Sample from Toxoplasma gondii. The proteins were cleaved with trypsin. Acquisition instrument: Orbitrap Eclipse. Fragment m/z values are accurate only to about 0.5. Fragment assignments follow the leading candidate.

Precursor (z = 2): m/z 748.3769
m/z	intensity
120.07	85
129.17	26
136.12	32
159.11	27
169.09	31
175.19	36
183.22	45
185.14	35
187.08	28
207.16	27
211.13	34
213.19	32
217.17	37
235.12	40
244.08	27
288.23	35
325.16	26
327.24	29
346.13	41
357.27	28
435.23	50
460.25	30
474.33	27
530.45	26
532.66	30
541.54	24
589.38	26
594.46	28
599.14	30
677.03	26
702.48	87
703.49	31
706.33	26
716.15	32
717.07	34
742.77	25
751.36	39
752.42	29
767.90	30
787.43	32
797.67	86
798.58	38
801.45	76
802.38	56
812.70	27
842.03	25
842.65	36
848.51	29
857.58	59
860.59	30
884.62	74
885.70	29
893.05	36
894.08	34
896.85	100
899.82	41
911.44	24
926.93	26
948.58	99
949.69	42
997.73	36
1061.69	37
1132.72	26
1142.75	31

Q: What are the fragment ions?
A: y8 at 948.58, y6 at 702.48, y7 at 801.45, b4 at 435.23, y8 isotope at 949.69, b3-H2O at 346.13, b2 at 235.12, b2-H2O at 217.17, y9 at 1061.69, y1 at 175.19, y6 isotope at 703.49, y4 at 460.25, y3-H2O at 327.24, a2 at 207.16, y10 at 1132.72, b5-H2O at 530.45, y5 at 589.38

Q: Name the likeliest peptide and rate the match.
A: FSEAIM(ox)VLEDAVR (firm)

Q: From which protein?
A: Clu domain-containing protein (TGME49_240380, S8F7I2), residues 4312 to 4324.

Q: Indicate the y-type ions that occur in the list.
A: y1, y4, y5, y6, y7, y8, y9 and y10.

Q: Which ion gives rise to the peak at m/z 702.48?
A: The peak at m/z 702.48 comes from y6, that is, the last 6 residues (LEDAVR), charge 1+.

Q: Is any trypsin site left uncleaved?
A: It has none.